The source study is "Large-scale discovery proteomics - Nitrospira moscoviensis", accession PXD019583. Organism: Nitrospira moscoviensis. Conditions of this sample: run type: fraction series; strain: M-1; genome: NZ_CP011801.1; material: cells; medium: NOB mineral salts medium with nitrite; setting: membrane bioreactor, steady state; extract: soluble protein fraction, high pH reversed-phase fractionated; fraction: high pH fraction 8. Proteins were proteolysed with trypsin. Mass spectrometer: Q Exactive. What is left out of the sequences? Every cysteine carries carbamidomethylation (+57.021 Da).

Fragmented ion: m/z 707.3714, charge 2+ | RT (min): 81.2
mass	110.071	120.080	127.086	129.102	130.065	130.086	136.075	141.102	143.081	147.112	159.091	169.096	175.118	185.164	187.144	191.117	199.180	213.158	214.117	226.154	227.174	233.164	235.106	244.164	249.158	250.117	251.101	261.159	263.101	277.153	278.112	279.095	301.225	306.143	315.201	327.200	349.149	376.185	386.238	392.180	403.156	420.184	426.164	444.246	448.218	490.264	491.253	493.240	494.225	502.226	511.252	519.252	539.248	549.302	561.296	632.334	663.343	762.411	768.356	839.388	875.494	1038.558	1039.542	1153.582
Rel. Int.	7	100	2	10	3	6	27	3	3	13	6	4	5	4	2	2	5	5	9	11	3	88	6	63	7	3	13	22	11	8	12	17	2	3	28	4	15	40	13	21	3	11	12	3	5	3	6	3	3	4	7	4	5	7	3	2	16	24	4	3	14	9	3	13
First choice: LFDYLVNYAAPK
Est. probability: 99%
PTMs: none
Calculated monoisotopic mass: 1412.7340 Da
Explained intensity: 90%
Cleavages seen: 10 of 11
From protein: ATP citrate lyase, alpha subunit (aclA, A0A0K2G940)
Taxon: Nitrospira moscoviensis
Precursor neutral mass: 1412.728 Da
Residues whose order the peaks leave open: L1-F2
Assignments:
120.08 → immonium F
129.10 → y1-H2O
130.09 → y1-NH3
136.08 → immonium Y
141.10 → int AP-CO
143.08 → int AA
147.11 → y1
169.10 → int AP
185.16 → int LV-CO
213.16 → int LV
214.12 → int VN
226.15 → y2-H2O
233.16 → a2
235.11 → int YA
244.16 → y2
249.16 → int YL-CO
250.12 → int NY-CO
251.10 → int DY-CO
261.16 → b2
263.10 → int FD
277.15 → int YL
278.11 → int NY
279.10 → int DY
306.14 → int YAA
315.20 → y3
327.20 → int LVN
349.15 → int NYA
376.19 → b3
386.24 → y4
392.18 → int DYL
420.18 → int NYAA
426.16 → int FDY
448.22 → int VNYA
490.26 → int YLVN
511.25 → a4
539.25 → b4
549.30 → y5
663.34 → y6
762.41 → y7
875.49 → y8
1038.56 → y9
1153.58 → y10